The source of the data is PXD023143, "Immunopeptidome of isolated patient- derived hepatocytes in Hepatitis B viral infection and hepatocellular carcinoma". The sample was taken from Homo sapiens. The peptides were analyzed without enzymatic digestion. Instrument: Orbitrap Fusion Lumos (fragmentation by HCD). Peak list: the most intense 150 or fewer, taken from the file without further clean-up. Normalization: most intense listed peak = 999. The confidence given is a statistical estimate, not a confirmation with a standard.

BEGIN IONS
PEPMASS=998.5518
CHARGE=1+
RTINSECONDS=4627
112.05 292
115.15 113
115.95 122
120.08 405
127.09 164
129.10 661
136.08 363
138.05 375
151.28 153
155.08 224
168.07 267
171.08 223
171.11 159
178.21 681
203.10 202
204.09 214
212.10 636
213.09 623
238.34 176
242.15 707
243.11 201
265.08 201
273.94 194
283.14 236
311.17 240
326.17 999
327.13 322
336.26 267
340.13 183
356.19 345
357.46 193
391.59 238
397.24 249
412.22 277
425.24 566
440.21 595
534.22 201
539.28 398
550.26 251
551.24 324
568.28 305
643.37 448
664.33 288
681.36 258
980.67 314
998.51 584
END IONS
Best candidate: LQNPDLVSL
Match confidence: 0.98
Monoisotopic mass: 997.5444 Da
Error: +0.1 ppm
Intensity explained: 19%
Observed mass: 997.545 Da
Order taken from the database: L1-Q2, P4-D5, V7-L9
Assignments: 242.15 = b_2 | 643.37 = y_6 | 356.19 = b_3 | 551.24 = b_5-NH3 | 568.28 = b_5 | 664.33 = b_6-NH3 | 681.36 = b_6 | 550.26 = b_5-H2O